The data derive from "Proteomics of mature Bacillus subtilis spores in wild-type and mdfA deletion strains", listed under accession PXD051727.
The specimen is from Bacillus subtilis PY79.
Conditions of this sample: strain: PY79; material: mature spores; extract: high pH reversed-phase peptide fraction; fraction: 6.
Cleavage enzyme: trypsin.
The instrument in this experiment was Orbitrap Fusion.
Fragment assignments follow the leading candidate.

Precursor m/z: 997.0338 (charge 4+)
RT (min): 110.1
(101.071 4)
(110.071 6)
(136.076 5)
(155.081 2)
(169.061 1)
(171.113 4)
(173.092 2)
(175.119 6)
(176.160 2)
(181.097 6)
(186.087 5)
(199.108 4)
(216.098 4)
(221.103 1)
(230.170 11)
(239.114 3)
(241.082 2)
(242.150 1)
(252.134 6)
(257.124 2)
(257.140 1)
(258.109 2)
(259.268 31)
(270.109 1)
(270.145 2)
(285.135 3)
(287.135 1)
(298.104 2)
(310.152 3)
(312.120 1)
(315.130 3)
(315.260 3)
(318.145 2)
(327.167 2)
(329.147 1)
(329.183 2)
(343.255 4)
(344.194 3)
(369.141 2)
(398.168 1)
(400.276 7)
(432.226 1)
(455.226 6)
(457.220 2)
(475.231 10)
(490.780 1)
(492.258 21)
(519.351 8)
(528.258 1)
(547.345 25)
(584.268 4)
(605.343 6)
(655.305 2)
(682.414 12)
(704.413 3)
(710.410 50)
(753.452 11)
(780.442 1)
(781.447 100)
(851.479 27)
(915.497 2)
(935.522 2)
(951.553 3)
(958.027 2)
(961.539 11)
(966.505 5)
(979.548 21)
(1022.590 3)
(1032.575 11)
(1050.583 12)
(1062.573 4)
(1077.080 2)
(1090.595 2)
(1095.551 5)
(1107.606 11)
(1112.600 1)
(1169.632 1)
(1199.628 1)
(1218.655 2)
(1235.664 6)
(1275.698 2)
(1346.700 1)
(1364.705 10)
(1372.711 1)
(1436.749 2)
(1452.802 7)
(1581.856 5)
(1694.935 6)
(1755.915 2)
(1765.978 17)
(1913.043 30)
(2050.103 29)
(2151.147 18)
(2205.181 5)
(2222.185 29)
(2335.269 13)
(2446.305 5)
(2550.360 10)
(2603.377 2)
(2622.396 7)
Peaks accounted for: y1 +R = 175.12, y4 +PGY = 492.26, y5 +L = 605.34, y6 +V = 704.41, y7 +F = 851.48, y8 +D = 966.51, y9 +E = 1095.55, y10 +K[TMT6plex] = 1452.80, y11 +E = 1581.86, y12 +L = 1694.94, y13 +A = 1765.98, y14 +F = 1913.04, y15 +H = 2050.10, y16 +T = 2151.15, y17 +A = 2222.19, y18 +I = 2335.27, y20 +SQ = 2550.36, b1 +[TMT6plex]-L = 343.26, b2 +G = 400.28, b3 +F = 547.35, b4 +Y = 710.41, b5 +A = 781.45, b7 +PT = 979.55, b8 +A = 1050.58, b9 +G = 1107.61, b10 +Q = 1235.66, b11 +E = 1364.71, y4-NH3 = 475.23, y6-NH3²⁺ = 344.19, y19-NH3 = 2446.31, y21-H2O = 2603.38, b7-H2O = 961.54, b8-H2O = 1032.58, b11-H2O = 1346.70, a1 = 315.26, a3 = 519.35, a4 = 682.41, a5 = 753.45, a7 = 951.55, a8 = 1022.59, int PG = 155.08, int PT-CO = 171.11, int TA = 173.09, int PT-H2O = 181.10, int GQ = 186.09, int PT = 199.11, int SQ = 216.10, int TH-H2O = 221.10, int TH = 239.11, int QI = 242.15, int APT-H2O = 252.13, int AGQ = 257.12, int HF-CO = 257.14, int QE = 258.11, int APT = 270.15, int HF = 285.14, int ASQ = 287.14, int ATH = 310.15, int GQE = 315.13, int PGY = 318.15, int PTAG = 327.17, int QEA = 329.15, int SQI = 329.18, int PTAGQ = 455.23, int ATHF = 457.22, int PTAGQE = 584.27, immonium Q = 101.07, immonium H = 110.07, immonium Y = 136.08, whole tag = 230.17
Likeliest peptide: [TMT6plex]-LGFYAPTAGQEASQIATHFALEK[TMT6plex]EDFVLPGYR (highly likely, 90%)
Error: +5.9 ppm; Matched intensity: 88%; Cleavages seen: 27 of 31; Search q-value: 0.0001; Protein: Pyruvate dehydrogenase E1 component subunit alpha (pdhA, P21881); Order taken from the database: P6-T7, S13-Q14, P29-Y31